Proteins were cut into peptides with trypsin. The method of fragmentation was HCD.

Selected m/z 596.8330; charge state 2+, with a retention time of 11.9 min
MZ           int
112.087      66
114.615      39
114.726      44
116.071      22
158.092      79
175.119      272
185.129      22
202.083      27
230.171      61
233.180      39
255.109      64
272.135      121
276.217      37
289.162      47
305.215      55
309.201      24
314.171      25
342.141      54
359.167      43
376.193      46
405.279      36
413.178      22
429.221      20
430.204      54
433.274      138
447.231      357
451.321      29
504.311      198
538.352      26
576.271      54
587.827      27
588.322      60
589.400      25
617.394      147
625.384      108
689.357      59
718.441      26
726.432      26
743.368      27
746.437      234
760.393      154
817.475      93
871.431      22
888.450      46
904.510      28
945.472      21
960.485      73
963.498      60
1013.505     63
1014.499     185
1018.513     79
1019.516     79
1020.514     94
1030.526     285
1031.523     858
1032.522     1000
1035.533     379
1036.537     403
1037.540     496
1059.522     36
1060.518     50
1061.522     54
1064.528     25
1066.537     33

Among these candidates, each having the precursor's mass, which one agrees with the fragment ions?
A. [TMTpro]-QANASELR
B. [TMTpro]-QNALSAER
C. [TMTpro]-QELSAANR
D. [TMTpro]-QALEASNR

Final answer: D, [TMTpro]-QALEASNR. How many b and y ions does each candidate match? 5 for A, 3 for B, 5 for C and 13 for D.

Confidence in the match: secure, 99%
What each peak is: 112.087 imm. R-17, 158.092 y1-17, 175.119 y1, 272.135 y2-17, 289.162 y2, 305.215 whole tag, 314.171 internal ALE, 359.167 y3-17, 376.193 y3, 405.279 a1, 429.221 y4-18, 430.204 y4-17, 433.274 b1, 447.231 y4, 504.311 b2, 576.271 y5, 587.827 precursor-18^2, 588.322 precursor-17^2, 589.400 a3, 617.394 b3, 689.357 y6, 718.441 a4, 743.368 y7-17, 746.437 b4, 760.393 y7, 817.475 b5, 904.510 b6